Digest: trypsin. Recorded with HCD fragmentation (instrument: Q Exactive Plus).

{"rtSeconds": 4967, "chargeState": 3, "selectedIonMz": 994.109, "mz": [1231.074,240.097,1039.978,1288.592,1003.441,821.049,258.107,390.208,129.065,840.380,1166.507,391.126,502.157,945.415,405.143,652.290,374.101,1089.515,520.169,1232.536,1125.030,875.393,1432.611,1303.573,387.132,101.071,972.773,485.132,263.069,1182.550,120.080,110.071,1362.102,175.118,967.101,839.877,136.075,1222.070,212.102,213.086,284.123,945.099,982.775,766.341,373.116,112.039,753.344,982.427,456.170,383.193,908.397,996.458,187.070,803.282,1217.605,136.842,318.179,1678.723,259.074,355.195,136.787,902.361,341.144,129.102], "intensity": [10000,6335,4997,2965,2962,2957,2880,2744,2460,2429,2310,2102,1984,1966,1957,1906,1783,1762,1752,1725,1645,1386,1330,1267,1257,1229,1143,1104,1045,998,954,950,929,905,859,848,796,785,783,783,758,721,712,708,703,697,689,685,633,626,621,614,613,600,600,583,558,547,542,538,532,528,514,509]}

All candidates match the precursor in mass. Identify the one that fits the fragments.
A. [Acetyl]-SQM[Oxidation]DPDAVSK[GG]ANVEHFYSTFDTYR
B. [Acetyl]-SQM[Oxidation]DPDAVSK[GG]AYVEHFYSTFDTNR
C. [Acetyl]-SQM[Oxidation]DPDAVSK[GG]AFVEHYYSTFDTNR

Select C ([Acetyl]-SQM[Oxidation]DPDAVSK[GG]AFVEHYYSTFDTNR). How many b and y ions does each candidate match? 17 for A, 21 for B and 26 for C.

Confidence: confident, 99%
Assigned peaks: y1 175.118; y3 390.208; y6 753.344; y7 840.380; y8 1003.441; y9 1166.507; y10 1303.573; y10++ 652.290; y11 1432.611; y12++ 766.341; y13 1678.723; y13++ 839.877; y14++ 875.393; y15++ 996.458; y16++ 1039.978; y17++ 1089.515; y18++ 1125.030; y19++ 1182.550; y20++ 1231.074; y21++ 1288.592; y22++ 1362.102; y22+++ 908.397; b2 258.107; b3 405.143; b4 520.169; b7 803.282; b8 902.361; y20-H2O++ 1222.070; b2-H2O 240.097; b3-CH4SO 341.144; b3-H2O 387.132; b4-CH4SO 456.170; b4-H2O 502.157; prec-CH4SO+++ 972.773; internal-DA 187.070; internal-DP 213.086; internal-M[Oxidation]D 263.069; internal-PDA 284.123; internal-AFV 318.179; internal-PDAV 383.193; internal-QM[Oxidation]D 391.126; Q immonium 101.071; H immonium 110.071; F immonium 120.080; Y immonium 136.075